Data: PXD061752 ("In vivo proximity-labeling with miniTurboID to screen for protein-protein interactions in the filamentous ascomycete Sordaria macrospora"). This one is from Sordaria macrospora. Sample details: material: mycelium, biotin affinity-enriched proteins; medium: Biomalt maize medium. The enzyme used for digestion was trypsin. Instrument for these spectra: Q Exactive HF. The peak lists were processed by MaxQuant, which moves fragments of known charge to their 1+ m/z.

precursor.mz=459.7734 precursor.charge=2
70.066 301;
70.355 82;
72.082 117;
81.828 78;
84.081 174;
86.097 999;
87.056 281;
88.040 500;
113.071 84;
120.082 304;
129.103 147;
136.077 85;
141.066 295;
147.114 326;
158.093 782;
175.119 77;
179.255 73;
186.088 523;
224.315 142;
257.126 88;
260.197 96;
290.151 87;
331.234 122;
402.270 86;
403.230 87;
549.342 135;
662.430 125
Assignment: NAALFAAIK
Estimated confidence: 99%
Could also be: -
Modifications: none
Monoisotopic mass: 917.5335 Da
Precursor mass error: -1.3 ppm
Intensity explained: 69%
Backbone bonds with an ion: 7 of 8
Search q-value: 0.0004
Source protein: Major facilitator superfamily (MFS) profile domain-containing protein (SMACR_01480, A0A8S8ZND5)
Protein positions: 49-57
Protein's organism: Sordaria macrospora
Measured neutral mass: 917.532 Da
Fragment annotation: [(84.081, "imm(K-NH3)"), (86.097, "imm(L/I)"), (87.056, "a1"), (120.082, "imm(F)"), (129.103, "y1-H2O"), (147.114, "y1"), (158.093, "a2"), (186.088, "b2"), (257.126, "b3"), (260.197, "y2"), (290.151, "internal FAA"), (331.234, "y3"), (402.270, "y4"), (549.342, "y5"), (662.430, "y6")]